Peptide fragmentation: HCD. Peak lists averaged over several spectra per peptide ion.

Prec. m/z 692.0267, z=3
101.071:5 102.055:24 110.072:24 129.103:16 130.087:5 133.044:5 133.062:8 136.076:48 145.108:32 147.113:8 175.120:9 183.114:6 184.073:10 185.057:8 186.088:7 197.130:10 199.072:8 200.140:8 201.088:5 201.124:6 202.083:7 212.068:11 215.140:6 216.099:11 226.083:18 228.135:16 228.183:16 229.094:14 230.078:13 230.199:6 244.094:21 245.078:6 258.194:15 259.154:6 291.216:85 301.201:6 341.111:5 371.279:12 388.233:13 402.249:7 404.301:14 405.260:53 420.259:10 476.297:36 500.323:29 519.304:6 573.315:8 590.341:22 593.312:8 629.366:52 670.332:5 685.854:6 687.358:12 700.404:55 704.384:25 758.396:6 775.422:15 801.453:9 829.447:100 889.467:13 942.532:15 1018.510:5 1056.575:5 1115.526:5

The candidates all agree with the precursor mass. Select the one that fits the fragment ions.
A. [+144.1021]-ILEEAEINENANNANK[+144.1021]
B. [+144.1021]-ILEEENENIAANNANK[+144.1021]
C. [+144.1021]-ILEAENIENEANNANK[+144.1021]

Best fit: A
Number of matched b and y ions: 16 for A, 12 for B and 12 for C.

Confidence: 0.99
Labelled peaks:
mz,ion
291.216,y1
405.260,y2
476.297,y3
590.341,y4
704.384,y5
775.422,y6
889.467,y7
1018.510,y8
258.194,b1
371.279,b2
500.323,b3
629.366,b4
700.404,b5
829.447,b6
942.532,b7
1056.575,b8
388.233,y2-NH3
573.315,y4-NH3
687.358,y5-NH3
758.396,y6-NH3
1115.526,y9-NH3
230.199,a1
801.453,a6
186.088,internal NA
200.140,internal IN-CO
201.088,internal EA
216.099,internal NE-CO
226.083,internal NE-H2O
228.135,internal IN
229.094,internal NN
244.094,internal NE
102.055,immonium E
145.108,tag ion